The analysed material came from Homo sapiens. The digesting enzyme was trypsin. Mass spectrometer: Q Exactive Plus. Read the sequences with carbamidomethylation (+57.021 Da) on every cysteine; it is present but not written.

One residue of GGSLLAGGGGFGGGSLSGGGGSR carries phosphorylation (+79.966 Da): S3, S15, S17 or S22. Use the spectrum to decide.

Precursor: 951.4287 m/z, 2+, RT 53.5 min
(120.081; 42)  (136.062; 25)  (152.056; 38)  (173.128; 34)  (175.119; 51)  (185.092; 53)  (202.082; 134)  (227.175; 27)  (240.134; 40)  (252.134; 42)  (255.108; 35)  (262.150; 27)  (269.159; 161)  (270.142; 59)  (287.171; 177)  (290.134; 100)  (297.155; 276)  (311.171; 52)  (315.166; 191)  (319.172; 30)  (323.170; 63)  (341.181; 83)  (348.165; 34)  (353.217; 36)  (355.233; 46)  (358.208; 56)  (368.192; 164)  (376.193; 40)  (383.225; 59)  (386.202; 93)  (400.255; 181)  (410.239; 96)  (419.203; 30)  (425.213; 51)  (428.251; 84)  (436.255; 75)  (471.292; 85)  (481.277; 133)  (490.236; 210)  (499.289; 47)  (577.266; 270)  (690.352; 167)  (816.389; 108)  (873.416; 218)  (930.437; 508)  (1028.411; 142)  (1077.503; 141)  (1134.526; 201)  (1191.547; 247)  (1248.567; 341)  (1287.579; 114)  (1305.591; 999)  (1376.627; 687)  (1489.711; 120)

Modified at S15: GGSLLAGGGGFGGGS(ph)LSGGGGSR. What is seen for y7 at 577.266 and y8 at 690.352 fits S15 and does not fit S17. The ions y6 at 490.236, y7 at 577.266 and y8 at 690.352 fit S15 and not S22. The observation of b3 at 202.082, b4 at 315.166 and y12 at 1028.411 is consistent with S15 and inconsistent with S3.

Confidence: 0.99
Ion assignments: 1305.59 y17-H3PO4, 1376.63 y18-H3PO4, 930.44 y12-H3PO4, 1248.57 y16-H3PO4, 297.16 b4-H2O, 577.27 y7, 1191.55 y15-H3PO4, 873.42 y11-H3PO4, 490.24 y6, 1134.53 y14-H3PO4, 315.17 b4, 400.26 a5, 287.17 a4, 690.35 y8, 1028.41 y12, 1077.50 y13-H3PO4, 202.08 b3, 481.28 b6-H2O, 1489.71 y19-H3PO4, 816.39 y10-H3PO4, 410.24 b5-H2O, 471.29 a6, 428.25 b5, 175.12 y1, 499.29 b6, 355.23 internal LLAG, 120.08 imm. F, 376.19 y4, 319.17 y3, 262.15 y2, 227.18 internal LL